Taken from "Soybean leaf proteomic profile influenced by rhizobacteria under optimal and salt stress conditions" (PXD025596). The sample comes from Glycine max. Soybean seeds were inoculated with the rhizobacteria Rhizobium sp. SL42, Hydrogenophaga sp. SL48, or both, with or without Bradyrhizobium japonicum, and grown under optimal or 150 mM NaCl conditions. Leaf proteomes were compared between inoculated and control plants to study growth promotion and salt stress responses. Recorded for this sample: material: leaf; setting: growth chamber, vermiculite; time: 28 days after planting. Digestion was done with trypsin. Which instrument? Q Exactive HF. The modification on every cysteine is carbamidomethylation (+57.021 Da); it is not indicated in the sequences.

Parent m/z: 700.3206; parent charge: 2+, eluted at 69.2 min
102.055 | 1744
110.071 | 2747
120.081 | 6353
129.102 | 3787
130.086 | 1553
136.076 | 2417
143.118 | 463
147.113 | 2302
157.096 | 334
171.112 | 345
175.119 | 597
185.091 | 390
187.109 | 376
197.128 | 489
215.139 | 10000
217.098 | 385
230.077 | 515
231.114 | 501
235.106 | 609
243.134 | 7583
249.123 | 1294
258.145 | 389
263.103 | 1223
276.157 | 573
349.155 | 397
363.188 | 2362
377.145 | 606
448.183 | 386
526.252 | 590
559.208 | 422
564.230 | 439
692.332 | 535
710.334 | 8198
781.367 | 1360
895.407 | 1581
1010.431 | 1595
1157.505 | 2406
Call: IEFDNAPSYSEK
How sure: very strong
Modifications: none
Bonds covered: 9 of 11
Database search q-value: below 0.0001
Precursor neutral mass: 1398.627 Da
Order not shown by the fragments: I1-E2, P7-S8
Assigned peaks: {"imm. E": 102.055, "imm. F": 120.081, "y1-18": 129.102, "y1-17": 130.086, "imm. Y": 136.076, "y1": 147.113, "internal PS-28": 157.096, "internal PS": 185.091, "a2": 215.139, "internal DN": 230.077, "internal FD-28": 235.106, "b2": 243.134, "y2-18": 258.145, "internal FD": 263.103, "y2": 276.157, "y3": 363.188, "internal FDN": 377.145, "internal FDNA": 448.183, "y4": 526.252, "internal PSYSE": 564.230, "y6-18": 692.332, "y6": 710.334, "y7": 781.367, "y8": 895.407, "y9": 1010.431, "y10": 1157.505}